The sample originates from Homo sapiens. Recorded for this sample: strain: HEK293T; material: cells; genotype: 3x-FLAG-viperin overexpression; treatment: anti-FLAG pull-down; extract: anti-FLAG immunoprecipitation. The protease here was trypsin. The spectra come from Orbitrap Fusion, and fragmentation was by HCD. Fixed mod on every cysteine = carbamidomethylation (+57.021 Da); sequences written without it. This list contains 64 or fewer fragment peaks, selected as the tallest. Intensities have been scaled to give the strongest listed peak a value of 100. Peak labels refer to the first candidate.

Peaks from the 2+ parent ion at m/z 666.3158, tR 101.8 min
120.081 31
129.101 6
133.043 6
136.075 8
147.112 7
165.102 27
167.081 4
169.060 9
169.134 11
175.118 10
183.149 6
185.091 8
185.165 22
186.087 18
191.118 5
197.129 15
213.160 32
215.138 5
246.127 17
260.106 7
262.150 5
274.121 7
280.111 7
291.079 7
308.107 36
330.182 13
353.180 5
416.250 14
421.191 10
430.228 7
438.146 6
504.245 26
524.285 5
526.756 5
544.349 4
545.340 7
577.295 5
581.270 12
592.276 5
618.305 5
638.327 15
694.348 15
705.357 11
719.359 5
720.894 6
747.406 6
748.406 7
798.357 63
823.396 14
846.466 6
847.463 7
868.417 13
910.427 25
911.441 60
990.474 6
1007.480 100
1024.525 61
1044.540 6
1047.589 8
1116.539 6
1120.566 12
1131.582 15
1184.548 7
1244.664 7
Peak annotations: {"175.118": "y1 +R", "262.150": "y2 +S", "524.285": "y4 +YV", "638.327": "y5 +N", "798.357": "y6 +C", "911.441": "y7 +I", "1024.525": "y8 +L", "1184.548": "y9 +C", "308.107": "b2 +FC", "421.191": "b3 +L", "280.111": "a2", "246.127": "internal CL-CO", "274.121": "internal CL", "438.146": "internal CNY", "120.081": "imm F", "133.043": "imm C(cam)", "136.075": "imm Y"}
Ranked matches:
- FCLICNYVSR, probability 99%
Modified residues: only the fixed ones
Calculated mass: 1330.6162 Da
Precursor error: +0.6 ppm
Explained intensity: 38%
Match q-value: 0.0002
Taxon: Homo sapiens
Residues whose order the peaks leave open: Y7-V8